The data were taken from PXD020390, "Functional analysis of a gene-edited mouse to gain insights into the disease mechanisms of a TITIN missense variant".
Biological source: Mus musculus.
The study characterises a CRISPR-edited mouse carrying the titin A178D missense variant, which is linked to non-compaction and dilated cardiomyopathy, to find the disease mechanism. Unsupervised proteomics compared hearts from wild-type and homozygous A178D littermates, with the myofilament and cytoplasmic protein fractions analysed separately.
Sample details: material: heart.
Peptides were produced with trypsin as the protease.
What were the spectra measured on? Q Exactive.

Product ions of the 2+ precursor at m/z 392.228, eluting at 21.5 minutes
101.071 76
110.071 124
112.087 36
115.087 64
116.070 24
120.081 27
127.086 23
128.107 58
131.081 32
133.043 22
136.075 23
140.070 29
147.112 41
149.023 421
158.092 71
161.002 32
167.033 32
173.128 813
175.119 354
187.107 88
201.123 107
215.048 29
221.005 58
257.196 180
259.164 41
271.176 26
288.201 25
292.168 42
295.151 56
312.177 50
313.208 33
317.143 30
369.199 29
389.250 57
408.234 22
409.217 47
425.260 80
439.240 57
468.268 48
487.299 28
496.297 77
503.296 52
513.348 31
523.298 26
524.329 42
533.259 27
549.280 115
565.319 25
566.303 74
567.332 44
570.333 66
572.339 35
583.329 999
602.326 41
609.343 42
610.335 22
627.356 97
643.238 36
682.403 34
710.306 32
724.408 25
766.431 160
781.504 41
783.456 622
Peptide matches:
1) TVSALHR (confidence 99%)
Elemental formula: C33H58N12O10
Calculated monoisotopic mass: 782.4399 Da
Intensity explained: 50%
Cleavages seen: 6 of 6
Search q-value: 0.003
Observed mass: 782.441 Da
Specificity: one end was not made by the enzyme
Stretches of unproven order: none
Identified fragments:
| m/z | ion |
|---|---|
| 110.071 | imm. H |
| 112.087 | imm. R-17 |
| 158.092 | y1-17 |
| 173.128 | a2 |
| 175.119 | y1 |
| 187.107 | internal-VS |
| 201.123 | b2 |
| 292.168 | y5^2 |
| 295.151 | y2-17 |
| 312.177 | y2 |
| 408.234 | y3-17 |
| 409.217 | internal-SALH |
| 425.260 | y3 |
| 496.297 | y4 |
| 565.319 | y5-18 |
| 566.303 | y5-17 |
| 583.329 | y5 |
| 682.403 | y6 |